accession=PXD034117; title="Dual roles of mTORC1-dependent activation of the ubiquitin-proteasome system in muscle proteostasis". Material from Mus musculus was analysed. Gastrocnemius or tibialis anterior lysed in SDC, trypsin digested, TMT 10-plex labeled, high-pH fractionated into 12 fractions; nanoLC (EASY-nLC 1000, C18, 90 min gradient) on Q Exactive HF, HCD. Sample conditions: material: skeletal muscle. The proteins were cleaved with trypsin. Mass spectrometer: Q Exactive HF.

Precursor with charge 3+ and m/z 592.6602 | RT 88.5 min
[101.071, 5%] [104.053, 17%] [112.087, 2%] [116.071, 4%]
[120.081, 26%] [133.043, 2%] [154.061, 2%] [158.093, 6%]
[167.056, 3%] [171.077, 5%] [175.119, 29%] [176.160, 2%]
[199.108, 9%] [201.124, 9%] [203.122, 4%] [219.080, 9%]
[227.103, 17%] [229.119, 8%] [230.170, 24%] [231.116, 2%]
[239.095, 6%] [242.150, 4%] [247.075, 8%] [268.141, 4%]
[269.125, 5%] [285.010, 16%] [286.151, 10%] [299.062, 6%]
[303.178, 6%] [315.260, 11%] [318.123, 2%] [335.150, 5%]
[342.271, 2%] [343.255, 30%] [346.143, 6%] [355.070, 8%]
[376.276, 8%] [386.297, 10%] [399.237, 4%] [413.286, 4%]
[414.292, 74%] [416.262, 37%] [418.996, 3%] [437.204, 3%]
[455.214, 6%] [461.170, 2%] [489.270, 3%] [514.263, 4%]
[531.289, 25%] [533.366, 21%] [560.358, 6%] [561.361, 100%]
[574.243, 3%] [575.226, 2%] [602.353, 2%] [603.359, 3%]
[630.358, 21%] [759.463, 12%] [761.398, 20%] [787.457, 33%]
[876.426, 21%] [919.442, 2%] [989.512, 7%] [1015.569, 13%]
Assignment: (+229.16)-LAFPELDMVDLQR 0.99
Mods: a TMT 6/10/11-plex tag on the N-terminus; Formula: C77[13C]4H131N18[15N]O23S; Monoisotopic mass: 1774.9490 Da; Mass error: +5.5 ppm; Explained intensity: 85%; Bond coverage: 11 of 12; Taxon: Mus musculus; Order not fixed by the main ion series: P4-E5
Ion assignments:
- 101.071: Imm-Q
- 104.053: Imm-M
- 112.087: Imm-R-NH3
- 120.081: Imm-F
- 158.093: y1-NH3
- 175.119: y1
- 199.108: PE-CO internal
- 201.124: LD-CO internal
- 203.122: MV-CO internal
- 219.080: DM-CO internal
- 227.103: PE internal
- 229.119: LD internal
- 230.170: whole tag
- 231.116: MV internal
- 242.150: LQ internal
- 247.075: DM internal
- 286.151: y2-NH3
- 303.178: y2
- 315.260: a1
- 343.255: b1
- 346.143: DMV internal
- 386.297: a2
- 399.237: y3-NH3
- 414.292: b2
- 416.262: y3
- 455.214: PELD internal
- 461.170: DMVD internal
- 514.263: y4-NH3
- 531.289: y4
- 533.366: a3
- 561.361: b3
- 630.358: y5
- 759.463: a5
- 761.398: y6
- 787.457: b5
- 876.426: y7
- 989.512: y8
- 1015.569: b7